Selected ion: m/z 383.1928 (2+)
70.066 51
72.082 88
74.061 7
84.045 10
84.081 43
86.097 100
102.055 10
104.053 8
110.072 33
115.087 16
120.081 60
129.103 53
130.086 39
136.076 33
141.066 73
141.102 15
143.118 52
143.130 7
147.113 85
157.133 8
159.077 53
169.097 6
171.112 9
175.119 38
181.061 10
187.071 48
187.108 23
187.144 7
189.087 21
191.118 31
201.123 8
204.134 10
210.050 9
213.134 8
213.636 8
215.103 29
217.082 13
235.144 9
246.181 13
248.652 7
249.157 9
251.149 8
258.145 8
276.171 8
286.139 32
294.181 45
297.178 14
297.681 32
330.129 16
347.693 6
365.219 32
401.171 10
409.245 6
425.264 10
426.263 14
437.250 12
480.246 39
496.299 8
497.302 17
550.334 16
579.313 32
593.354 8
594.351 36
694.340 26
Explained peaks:
147.113 → y1 +K
294.181 → y2 +F
365.219 → y3 +A
480.246 → y4 +D
579.313 → y5 +V
694.340 → y6 +D
187.071 → b2 +AD
286.139 → b3 +V
401.171 → b4 +D
129.103 → y1-H2O
130.086 → y1-NH3
276.171 → y2-H2O
159.077 → a2
258.145 → a3
330.129 → int(DVD)
72.082 → Imm-V
84.081 → Imm-K-NH3
120.081 → Imm-F
Ranked matches:
1. ADVDAFK: 99%
PTMs: none
Chemical formula: C34H52N8O12
Monoisotopic mass: 764.3705 Da
Error: +0.8 ppm
Share of listed intensity explained: 45%
Cleavages seen: 6 of 6
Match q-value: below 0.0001
Protein: Translationally-controlled tumor protein homolog (tct-1, Q93573)
Location: 111-117
Species: Caenorhabditis elegans
Neutral mass: 764.371 Da
Order taken from the database: none

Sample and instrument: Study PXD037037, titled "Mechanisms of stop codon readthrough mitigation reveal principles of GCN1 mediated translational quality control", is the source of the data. The study covers Caenorhabditis elegans and Homo sapiens. For digestion, trypsin was used. The instrument in this experiment was Q Exactive HF; ions were fragmented by HCD.